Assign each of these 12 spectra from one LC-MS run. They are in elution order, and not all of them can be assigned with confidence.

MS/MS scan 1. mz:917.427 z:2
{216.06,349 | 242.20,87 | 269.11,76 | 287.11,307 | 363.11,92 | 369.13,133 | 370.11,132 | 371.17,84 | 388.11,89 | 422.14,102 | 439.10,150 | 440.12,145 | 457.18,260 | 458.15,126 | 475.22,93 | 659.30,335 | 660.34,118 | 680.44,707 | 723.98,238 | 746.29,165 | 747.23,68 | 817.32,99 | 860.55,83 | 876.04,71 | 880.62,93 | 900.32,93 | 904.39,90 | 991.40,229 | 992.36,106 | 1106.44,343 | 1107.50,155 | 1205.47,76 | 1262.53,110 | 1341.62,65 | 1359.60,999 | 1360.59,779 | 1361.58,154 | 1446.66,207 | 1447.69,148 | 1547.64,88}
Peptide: TNATSPGVN(+0.98)SSASPQATDK
Chance of being right: 98%
Mods: deamidation on N9; Formula: C73H120N22O33; Backbone bonds with an ion: 13 of 18; Source protein: SLIT-ROBO Rho GTPase-activating protein 2 (Srgap2, Q91Z67); Organism: Mus musculus
Annotation: 216.06 b2; 269.11 b3-H2O; 287.11 b3; 363.11 y3; 388.11 b4; 457.18 b5-H2O; 475.22 b5; 659.30 y6; 660.34 y6+i; 680.44 y14^2; 723.98 y15^2; 746.29 y7; 747.23 y7+i; 817.32 y8; 904.39 y9; 991.40 y10; 992.36 y10+i; 1106.44 y11; 1107.50 y11+i; 1205.47 y12; 1262.53 y13; 1341.62 y14-H2O; 1359.60 y14; 1360.59 y14+i; 1446.66 y15; 1447.69 y15+i; 1547.64 y16

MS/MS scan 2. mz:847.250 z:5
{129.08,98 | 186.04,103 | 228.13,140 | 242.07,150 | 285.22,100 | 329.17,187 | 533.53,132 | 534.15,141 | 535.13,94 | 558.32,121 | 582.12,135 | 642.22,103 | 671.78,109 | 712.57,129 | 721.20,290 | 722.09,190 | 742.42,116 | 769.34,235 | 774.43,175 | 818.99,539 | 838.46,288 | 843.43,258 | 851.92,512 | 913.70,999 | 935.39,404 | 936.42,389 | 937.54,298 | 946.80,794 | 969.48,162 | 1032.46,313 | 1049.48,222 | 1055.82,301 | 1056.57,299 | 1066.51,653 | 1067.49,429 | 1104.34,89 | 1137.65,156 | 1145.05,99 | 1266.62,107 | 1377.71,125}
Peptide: THRTNRPLPPPPSQRPAEQPPVVGQVQEAPSIGLNNSHK selected as M+1
Chance of being right: 65%
Competing matches: THRTN(+0.98)RPLPPPPSQRPAEQPPVVGQVQEAPSIGLNNSHK [10%]
A deamidated peptide is hard to tell from a heavier isotope of the unmodified one.
Annotation, taking the likeliest candidate: 129.08 y1-H2O; 186.04 y3^2; 534.15 y10^2; 582.12 y5-NH3 or a5; 712.57 y6; 721.20 b19^3; 769.34 y7; 818.99 b22^3; 843.43 p-H2O^5; 851.92 b23^3; 913.70 b25^3; 946.80 b26^3; 969.48 y9; 1032.46 b28^3; 1049.48 y10-NH3; 1055.82 b29^3; 1066.51 y10; 1067.49 y10+i; 1137.65 y11; 1266.62 y12; 1377.71 y38^3 or y13-NH3

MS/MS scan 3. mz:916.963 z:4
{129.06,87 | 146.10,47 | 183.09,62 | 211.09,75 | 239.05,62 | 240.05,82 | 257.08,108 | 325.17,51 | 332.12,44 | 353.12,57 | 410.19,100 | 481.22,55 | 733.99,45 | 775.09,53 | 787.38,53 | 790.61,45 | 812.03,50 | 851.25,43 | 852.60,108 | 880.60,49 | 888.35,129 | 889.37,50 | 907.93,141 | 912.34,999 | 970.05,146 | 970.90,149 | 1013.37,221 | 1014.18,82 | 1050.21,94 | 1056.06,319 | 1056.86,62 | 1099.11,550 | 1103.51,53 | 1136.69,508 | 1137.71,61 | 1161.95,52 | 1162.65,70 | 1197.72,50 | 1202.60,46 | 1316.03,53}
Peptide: QQIGAQEGGPFRAPSVETMVLYTGEKPSEKDQGK selected as M+2
Chance of being right: 90%
Mods: none; Formula: C158H252N44O54S; Backbone bonds with an ion: 10 of 33; Source protein: Large ribosomal subunit protein bL32m (Mrpl32, Q9DCI9); Organism: Mus musculus
Annotation: 129.06 y1-H2O or b2^2; 239.05 b2-H2O; 240.05 b2-NH3; 257.08 b2; 332.12 y3; 410.19 b4-NH3; 481.22 b5-NH3; 733.99 y13^2; 775.09 y21^3; 790.61 y14^2; 888.35 y8; 889.37 y8+i; 912.34 p-H2O^4; 1013.37 y28^3; 1050.21 y29-H2O^3 or y29-NH3^3; 1056.06 y29^3; 1099.11 b21^2; 1136.69 y32^3; 1161.95 y21^2; 1197.72 y22^2; 1202.60 y11

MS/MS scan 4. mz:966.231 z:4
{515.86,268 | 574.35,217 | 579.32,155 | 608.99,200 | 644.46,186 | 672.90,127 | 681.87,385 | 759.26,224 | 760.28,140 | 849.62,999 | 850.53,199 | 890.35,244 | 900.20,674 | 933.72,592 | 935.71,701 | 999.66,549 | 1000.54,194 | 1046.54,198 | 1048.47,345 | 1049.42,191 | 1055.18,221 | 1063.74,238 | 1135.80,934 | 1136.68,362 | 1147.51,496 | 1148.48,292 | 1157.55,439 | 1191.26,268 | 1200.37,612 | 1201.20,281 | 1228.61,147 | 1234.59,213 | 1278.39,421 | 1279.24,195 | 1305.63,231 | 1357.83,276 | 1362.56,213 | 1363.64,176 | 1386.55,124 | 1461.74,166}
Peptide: RGSSLEEMTGVSAGVEGSQQATPTLSAAPAGEAGTRLTGK selected as M+2
Chance of being right: 50%
Competing matches: RGSSLEEMTGVSAGVEGSQ(+0.98)QATPTLSAAPAGEAGTRLTGK selected as M+1 [25%]; RGSSLEEMTGVSAGVEGSQQ(+0.98)ATPTLSAAPAGEAGTRLTGK selected as M+1 [15%]
A deamidated peptide is hard to tell from a heavier isotope of the unmodified one.
Source protein: Microtubule-associated tumor suppressor candidate 2 homolog (Mtus2, Q3UHD3); Organism: Mus musculus
Annotation, taking the likeliest candidate: 574.35 y5; 579.32 y12^2; 681.87 b14^2; 759.26 b7; 760.28 b7+i; 849.62 y18^2; 890.35 b8; 900.20 y19^2; 935.71 y20^2; 999.66 y21^2; 1048.47 b10; 1049.42 b10+i; 1063.74 y22^2; 1135.80 y24^2; 1147.51 b11; 1148.48 b11+i; 1157.55 y12; 1191.26 y25-H2O^2; 1200.37 y25^2; 1228.61 y13; 1234.59 b12; 1278.39 y27^2; 1305.63 b13; 1362.56 b14; 1363.64 b14+i; 1461.74 b15

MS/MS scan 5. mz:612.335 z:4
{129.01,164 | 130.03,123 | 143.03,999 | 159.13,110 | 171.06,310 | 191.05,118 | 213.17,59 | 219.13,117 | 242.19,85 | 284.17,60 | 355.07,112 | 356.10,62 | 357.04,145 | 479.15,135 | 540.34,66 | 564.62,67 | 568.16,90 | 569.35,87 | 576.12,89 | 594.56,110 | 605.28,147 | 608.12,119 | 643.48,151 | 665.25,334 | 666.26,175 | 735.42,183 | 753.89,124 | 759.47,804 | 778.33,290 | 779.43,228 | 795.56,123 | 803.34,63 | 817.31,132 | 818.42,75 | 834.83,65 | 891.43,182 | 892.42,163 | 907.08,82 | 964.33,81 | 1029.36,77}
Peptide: GIAFEDVRVPKENVLIGEGAGFK selected as M+1
Chance of being right: 99%
Mods: none; Formula: C111H177N29O33; Backbone bonds with an ion: 9 of 22; Source protein: Medium-chain specific acyl-CoA dehydrogenase, mitochondrial (Acadm, P45952); Organism: Mus musculus
Annotation: 129.01 y1-H2O; 143.03 a2; 171.06 b2; 242.19 b3; 479.15 y5; 594.56 b16^3; 605.28 y17^3 or a6; 643.48 y18^3; 665.25 y7; 666.26 y7+i; 735.42 y20^3; 759.47 y21^3; 778.33 y8; 834.83 b15^2; 891.43 y9; 907.08 y17^2; 964.33 y18^2; 1029.36 y19^2

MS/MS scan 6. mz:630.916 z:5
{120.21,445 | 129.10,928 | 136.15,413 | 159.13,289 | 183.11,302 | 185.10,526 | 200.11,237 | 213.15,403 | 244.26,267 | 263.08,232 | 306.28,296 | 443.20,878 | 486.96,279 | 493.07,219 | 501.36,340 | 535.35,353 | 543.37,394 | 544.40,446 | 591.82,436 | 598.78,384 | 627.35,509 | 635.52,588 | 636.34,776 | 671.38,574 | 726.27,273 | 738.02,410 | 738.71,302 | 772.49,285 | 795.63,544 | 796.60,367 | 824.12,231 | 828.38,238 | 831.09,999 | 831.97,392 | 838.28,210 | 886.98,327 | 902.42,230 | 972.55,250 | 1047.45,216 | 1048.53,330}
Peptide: EAHDAFRSSLSSAQADFNQLAELDRQIK selected as M+3
Chance of being right: 90%
Mods: none; Formula: C134H211N41O47; Backbone bonds with an ion: 10 of 27; Source protein: Spectrin alpha chain, non-erythrocytic 1 (Sptan1, P16546); Organism: Mus musculus
Annotation: 120.21 imm. F; 129.10 y1-H2O; 183.11 b2-H2O; 263.08 b5^2; 486.96 y8^2; 501.36 b9^2; 543.37 y9^2; 544.40 y4; 671.38 b6; 726.27 b20^3; 738.02 y12^2; 772.49 y6; 795.63 y13^2; 828.38 b16-H2O^2; 831.09 y14^2; 972.55 y8

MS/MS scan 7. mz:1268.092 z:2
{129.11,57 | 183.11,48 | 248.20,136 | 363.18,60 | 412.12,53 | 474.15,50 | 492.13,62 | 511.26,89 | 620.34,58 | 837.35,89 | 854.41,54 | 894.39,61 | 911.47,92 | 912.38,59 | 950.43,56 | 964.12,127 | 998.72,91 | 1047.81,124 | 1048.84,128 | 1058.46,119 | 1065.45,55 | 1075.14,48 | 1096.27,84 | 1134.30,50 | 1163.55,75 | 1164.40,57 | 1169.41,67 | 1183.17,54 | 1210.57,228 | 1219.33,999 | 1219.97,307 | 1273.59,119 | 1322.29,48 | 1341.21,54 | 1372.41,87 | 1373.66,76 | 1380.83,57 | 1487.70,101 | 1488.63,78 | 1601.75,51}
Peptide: LGGDVS(+79.97)PTQIDVSQFGSFKEDTK
Chance of being right: 95%
Mods: phosphorylation on S6; Formula: C107H168N27O42P; Backbone bonds with an ion: 12 of 22; Source protein: Microtubule-associated protein 1B (Map1b, P14873); Organism: Mus musculus
Annotation: 129.11 y1-H2O; 248.20 y2; 363.18 y3; 474.15 y4-H2O; 492.13 y4; 511.26 b6-H3PO4; 620.34 y5; 837.35 b9-H3PO4 or y7-NH3; 854.41 y7; 894.39 y8-NH3; 911.47 y8; 912.38 y8+i; 950.43 b10-H3PO4; 964.12 y17^2; 998.72 y18-H3PO4^2; 1047.81 y18^2 or y19-H3PO4^2; 1058.46 y9; 1065.45 b11-H3PO4; 1134.30 y21-H3PO4^2; 1163.55 b11; 1164.40 b11+i; 1169.41 y10-NH3; 1183.17 y21^2; 1219.33 p-H3PO4^2; 1273.59 y11; 1487.70 y13; 1488.63 y13+i

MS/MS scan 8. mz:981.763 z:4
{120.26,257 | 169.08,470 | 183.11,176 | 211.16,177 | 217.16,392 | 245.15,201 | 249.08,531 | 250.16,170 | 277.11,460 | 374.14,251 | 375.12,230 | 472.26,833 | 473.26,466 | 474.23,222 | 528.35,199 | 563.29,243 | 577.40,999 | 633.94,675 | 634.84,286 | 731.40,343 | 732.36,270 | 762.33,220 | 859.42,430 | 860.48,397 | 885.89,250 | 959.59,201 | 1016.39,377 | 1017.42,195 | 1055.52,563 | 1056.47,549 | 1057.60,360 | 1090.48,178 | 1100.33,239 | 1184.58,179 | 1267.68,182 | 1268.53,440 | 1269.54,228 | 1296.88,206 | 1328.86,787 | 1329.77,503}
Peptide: RYQDAPGVEHIPVVQIDLSVPLKVPGMPM(+15.99)SDQYVK selected as M+2
Chance of being right: 45%
Competing matches: RYQDAPGVEHIPVVQIDLSVPLKVPGM(+15.99)PMSDQYVK selected as M+2 [35%]
Localization is not certain.
Source protein: AP-3 complex subunit delta-1 (Ap3d1, O54774); Organism: Mus musculus
Annotation, taking the likeliest candidate: 563.29 b4; 577.40 b10^2; 633.94 b11^2; 731.40 b6; 959.59 b17^2; 1016.39 b9 or b18^2; 1100.33 b20-H2O^2; 1268.53 y11; 1269.54 y11+i; 1328.86 y24^2

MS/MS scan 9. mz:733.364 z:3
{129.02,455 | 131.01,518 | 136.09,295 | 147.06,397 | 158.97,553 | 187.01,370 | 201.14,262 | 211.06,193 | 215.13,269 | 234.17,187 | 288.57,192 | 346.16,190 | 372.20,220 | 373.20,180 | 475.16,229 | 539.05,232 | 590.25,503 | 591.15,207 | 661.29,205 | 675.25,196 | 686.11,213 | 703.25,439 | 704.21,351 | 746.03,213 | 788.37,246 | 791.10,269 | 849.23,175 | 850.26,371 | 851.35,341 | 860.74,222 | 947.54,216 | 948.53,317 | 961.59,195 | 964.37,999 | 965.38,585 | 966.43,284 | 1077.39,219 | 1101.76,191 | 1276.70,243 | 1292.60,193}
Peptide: SASSSEELINTLNFLDEAQK selected as M+2
Chance of being right: 99%
Mods: none; Formula: C93H150N24O37; Backbone bonds with an ion: 11 of 19; Source protein: EH domain-binding protein 1 (Ehbp1, Q69ZW3); Organism: Mus musculus
Annotation: 129.02 y1-H2O; 131.01 a2; 147.06 y1; 158.97 b2; 346.16 y3; 475.16 y4; 590.25 y5; 591.15 y5+i; 703.25 y6; 850.26 y7; 961.59 b18^2; 964.37 y8; 965.38 y8+i; 1077.39 y9; 1292.60 y11

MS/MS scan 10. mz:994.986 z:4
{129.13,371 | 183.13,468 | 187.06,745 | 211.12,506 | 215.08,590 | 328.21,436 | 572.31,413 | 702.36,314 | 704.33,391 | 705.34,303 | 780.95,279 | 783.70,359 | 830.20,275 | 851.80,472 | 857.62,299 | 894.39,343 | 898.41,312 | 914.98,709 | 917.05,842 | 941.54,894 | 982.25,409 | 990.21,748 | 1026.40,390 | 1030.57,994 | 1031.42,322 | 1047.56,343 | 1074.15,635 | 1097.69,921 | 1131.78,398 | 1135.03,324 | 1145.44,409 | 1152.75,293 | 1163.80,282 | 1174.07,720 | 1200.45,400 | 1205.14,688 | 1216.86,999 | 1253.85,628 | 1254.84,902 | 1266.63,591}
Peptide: DVLEDIPRWEGKQFDSPMPSPFHGGSFTLPLDTMK selected as M+2
Chance of being right: 90%
Mods: none; Formula: C180H268N44O54S2; Backbone bonds with an ion: 13 of 34; Source protein: Microtubule-associated protein 2 (Map2, P20357); Organism: Mus musculus
Annotation: 129.13 y1-H2O; 187.06 a2; 215.08 b2; 328.21 b3; 572.31 b5; 702.36 y13^2; 704.33 y6; 857.62 b14^2; 914.98 b15^2; 982.25 y18^2; 990.21 p-H2O^4; 1030.57 y19^2; 1074.15 y20^2; 1097.69 y29^3; 1131.78 y21^2; 1152.75 y10; 1205.14 y22^2; 1216.86 y32^3; 1266.63 y12

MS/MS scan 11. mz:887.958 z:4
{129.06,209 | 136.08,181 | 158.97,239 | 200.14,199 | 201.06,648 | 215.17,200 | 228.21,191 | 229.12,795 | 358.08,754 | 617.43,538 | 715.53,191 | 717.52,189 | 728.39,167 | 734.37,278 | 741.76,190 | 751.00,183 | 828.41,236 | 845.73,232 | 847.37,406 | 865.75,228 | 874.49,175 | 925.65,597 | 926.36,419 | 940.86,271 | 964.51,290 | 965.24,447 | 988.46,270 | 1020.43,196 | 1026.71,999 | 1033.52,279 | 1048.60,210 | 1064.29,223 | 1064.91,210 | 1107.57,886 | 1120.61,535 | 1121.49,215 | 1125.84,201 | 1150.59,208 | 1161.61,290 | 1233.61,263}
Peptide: VEEIDAAILRSQQFEQAADAELSWITETQKK selected as M+1
Chance of being right: 95%
Mods: none; Formula: C155H247N41O54; Backbone bonds with an ion: 16 of 30; Source protein: Dystonin (Dst, Q91ZU6); Organism: Mus musculus
Annotation: 129.06 y1-H2O; 158.97 imm. W; 201.06 a2; 229.12 b2; 358.08 b3; 617.43 y10^2; 717.52 y12^2; 728.39 b7; 734.37 y6; 741.76 y19^3; 845.73 y15^2; 847.37 y7; 865.75 b15^2 or y22^3; 940.86 y24^3; 964.51 y25^3; 965.24 b17^2; 988.46 y26^3; 1026.71 y27^3; 1033.52 y8; 1064.29 y28^3; 1107.57 y29^3; 1120.61 y9; 1121.49 y9+i; 1150.59 y30^3; 1233.61 y10

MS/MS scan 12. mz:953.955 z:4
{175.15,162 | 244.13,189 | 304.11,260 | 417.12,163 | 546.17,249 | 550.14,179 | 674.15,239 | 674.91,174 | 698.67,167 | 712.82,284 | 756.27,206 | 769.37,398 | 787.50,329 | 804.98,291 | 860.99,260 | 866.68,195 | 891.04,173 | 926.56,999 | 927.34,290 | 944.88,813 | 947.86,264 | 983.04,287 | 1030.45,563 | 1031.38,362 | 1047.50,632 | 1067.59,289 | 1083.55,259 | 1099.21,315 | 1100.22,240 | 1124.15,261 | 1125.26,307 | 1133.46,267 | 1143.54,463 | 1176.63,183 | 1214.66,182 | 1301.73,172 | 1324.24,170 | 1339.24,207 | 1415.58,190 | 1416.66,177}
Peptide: SFNNHRPMDPEVIAQDIEATMNSALNELQELER selected as M+1
Chance of being right: 85%
Competing matches: SFNNHRPMDPEVIAQDIEATMN(+0.98)SALNELQELER [15%]
A deamidated peptide is hard to tell from a heavier isotope of the unmodified one.
Mods: none; Formula: C160H255N47O57S2; Backbone bonds with an ion: 20 of 32; Source protein: SLIT-ROBO Rho GTPase-activating protein 2 (Srgap2, Q91Z67); Organism: Mus musculus
Annotation, taking the likeliest candidate: 175.15 y1; 304.11 y2; 417.12 y3; 546.17 y4; 550.14 b9^2; 674.15 y5; 698.67 b18^3; 712.82 b12^2; 756.27 b6; 769.37 b13^2; 787.50 y6; 804.98 b14^2; 866.68 b23^3; 926.56 b16^2; 983.04 b17^2; 1030.45 y8; 1031.38 y8+i; 1047.50 b18^2; 1099.21 b9; 1100.22 b9+i; 1133.46 b20^2; 1143.54 y9; 1214.66 y10; 1301.73 y11; 1415.58 y12; 1416.66 y12+i

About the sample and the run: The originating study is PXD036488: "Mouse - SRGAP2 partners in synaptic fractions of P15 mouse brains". The sample is from Mus musculus. The sample: strain: Swiss; material: brain synaptic membrane fraction; time: postnatal day 15; extract: co-immunoprecipitation, on-bead tryptic digest. The protein sample was treated with trypsin for digestion. Tandem mass spectra were obtained on Orbitrap Fusion by means of HCD fragmentation. Expect fragment mass errors of up to 0.5 m/z.